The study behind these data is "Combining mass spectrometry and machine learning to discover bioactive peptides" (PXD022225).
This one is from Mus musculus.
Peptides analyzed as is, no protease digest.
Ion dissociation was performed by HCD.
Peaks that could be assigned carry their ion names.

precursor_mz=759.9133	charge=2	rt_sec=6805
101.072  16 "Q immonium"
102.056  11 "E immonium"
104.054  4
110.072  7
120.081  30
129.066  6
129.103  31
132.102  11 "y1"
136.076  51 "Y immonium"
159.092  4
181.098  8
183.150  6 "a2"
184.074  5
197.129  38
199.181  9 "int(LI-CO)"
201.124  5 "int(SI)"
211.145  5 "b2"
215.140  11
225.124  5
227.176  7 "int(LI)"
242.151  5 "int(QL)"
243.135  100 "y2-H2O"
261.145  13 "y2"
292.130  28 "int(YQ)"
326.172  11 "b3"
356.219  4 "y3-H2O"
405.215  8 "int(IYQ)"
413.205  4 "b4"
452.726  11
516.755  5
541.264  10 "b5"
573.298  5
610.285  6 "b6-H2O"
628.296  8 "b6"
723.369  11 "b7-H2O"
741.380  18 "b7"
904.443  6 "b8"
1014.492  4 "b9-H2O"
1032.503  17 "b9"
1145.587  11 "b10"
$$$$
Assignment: PLDSQSIYQLIEI - 99%
Modifications: none; Elemental formula: C69H111N15O23; Theoretical neutral mass: 1517.7977 Da; Mass error: +9.4 ppm; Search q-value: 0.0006; From protein: Secretogranin-2 (Scg2, Q03517); Residues whose order the peaks leave open: P1-L2